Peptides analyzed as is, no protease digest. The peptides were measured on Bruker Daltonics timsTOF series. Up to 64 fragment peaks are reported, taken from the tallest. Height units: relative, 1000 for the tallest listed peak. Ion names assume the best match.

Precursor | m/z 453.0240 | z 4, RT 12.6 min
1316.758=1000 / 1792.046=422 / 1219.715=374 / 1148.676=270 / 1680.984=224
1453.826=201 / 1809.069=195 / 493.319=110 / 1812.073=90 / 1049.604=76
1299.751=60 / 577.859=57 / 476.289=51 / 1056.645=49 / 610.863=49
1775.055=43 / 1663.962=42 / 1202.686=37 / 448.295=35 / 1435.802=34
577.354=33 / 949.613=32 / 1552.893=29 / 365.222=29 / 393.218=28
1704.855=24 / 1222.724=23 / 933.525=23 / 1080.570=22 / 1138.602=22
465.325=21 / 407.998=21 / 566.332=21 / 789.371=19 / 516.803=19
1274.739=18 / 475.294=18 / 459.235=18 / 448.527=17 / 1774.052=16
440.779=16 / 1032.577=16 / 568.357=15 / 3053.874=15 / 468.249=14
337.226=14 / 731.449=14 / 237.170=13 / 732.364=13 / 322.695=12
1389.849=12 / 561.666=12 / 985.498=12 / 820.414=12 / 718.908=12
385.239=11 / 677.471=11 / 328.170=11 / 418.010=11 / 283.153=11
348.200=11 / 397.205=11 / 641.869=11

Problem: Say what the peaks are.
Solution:
  397.205 y3
  1049.604 y8
  1148.676 y9
  1219.715 y10
  1316.758 y11
  1453.826 y12
  1552.893 y13
  1680.984 y14
  493.319 b4
  933.525 y7-NH3
  1032.577 y8-NH3
  566.332 y9-NH3 2+
  1202.686 y10-NH3
  1299.751 y11-NH3
  1435.802 y12-H2O
  718.908 y12-NH3 2+
  1663.962 y14-NH3
  476.289 b4-NH3
  322.695 b6-NH3 2+
  465.325 a4
  448.527 precursor-H2O 4+
  1809.069 precursor
  365.222 internal KVH

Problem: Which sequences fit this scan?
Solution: KKVHPAVVIRQRKSY
Confidence: near certain, 99%

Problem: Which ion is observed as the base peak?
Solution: m/z 1316.758 is assigned as y11, that is, the last 11 residues (PAVVIRQRKSY), charge 1+.

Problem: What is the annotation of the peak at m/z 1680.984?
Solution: For m/z 1680.984, the assignment is y14: the last 14 residues (KVHPAVVIRQRKSY), charge 1+.

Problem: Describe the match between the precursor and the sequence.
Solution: The calculated m/z equals 453.0297; accordingly, the error equals -12.6 ppm.

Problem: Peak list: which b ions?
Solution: b4.